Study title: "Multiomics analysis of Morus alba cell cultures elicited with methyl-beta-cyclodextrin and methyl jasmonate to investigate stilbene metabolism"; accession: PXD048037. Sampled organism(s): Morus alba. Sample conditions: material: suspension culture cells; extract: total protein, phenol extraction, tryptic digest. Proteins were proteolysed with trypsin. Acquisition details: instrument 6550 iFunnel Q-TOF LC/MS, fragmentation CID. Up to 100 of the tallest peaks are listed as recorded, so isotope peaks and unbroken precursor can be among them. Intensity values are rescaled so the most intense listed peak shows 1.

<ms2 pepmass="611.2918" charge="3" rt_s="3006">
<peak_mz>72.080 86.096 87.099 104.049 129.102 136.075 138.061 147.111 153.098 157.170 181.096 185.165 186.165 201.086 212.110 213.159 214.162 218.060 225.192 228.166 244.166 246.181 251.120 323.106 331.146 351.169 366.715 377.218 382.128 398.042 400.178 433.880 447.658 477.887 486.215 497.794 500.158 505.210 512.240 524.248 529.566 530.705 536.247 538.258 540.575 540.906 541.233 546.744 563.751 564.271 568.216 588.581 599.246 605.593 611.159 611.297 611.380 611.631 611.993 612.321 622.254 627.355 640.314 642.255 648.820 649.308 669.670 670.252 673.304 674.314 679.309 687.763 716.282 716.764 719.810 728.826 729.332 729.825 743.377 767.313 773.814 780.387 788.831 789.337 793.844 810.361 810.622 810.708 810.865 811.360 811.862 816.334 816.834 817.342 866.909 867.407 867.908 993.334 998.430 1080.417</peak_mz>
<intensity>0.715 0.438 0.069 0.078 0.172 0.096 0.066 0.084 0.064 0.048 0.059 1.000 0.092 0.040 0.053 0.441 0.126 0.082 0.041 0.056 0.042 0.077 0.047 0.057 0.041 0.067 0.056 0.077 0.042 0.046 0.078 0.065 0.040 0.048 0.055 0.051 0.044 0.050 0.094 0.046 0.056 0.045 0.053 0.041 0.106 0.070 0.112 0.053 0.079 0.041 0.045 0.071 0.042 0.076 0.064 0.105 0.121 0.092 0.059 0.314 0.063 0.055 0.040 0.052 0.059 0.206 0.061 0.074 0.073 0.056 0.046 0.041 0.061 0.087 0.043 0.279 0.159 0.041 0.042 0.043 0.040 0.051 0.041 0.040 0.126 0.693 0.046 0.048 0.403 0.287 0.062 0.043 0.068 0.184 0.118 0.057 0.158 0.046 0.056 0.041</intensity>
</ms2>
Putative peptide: VLYC(cam)GIC(cam)HSDLHMVK, 99%
Mods: carbamidomethylation on C4 and carbamidomethylation on C7
Molecular formula: C79H126N22O22S3
Theoretical neutral mass: 1830.8579 Da
Bond coverage: 9 of 14
Peak annotations:
m/z 72.08: imm(V)
m/z 86.10: imm(L/I)
m/z 87.10: imm(L/I) isotope
m/z 104.05: imm(M)
m/z 129.10: y1-H2O
m/z 136.08: imm(Y)
m/z 147.11: y1
m/z 185.17: a2
m/z 213.16: b2
m/z 214.16: b2 isotope
m/z 218.06: int. C(cam)G
m/z 246.18: y2
m/z 377.22: y3
m/z 536.25: b4
m/z 540.58: y13³⁺
m/z 540.91: y13³⁺ isotope
m/z 563.75: y9²⁺
m/z 627.36: y5
m/z 648.82: y11²⁺
m/z 719.81: y12-H2O²⁺
m/z 728.83: y12²⁺
m/z 729.33: y12²⁺ isotope
m/z 793.84: b13²⁺
m/z 810.36: y13²⁺
m/z 810.87: y13²⁺ isotope
m/z 811.36: y13²⁺ 2nd isotope
m/z 811.86: y13²⁺ 3rd isotope
m/z 866.91: y14²⁺
m/z 867.41: y14²⁺ isotope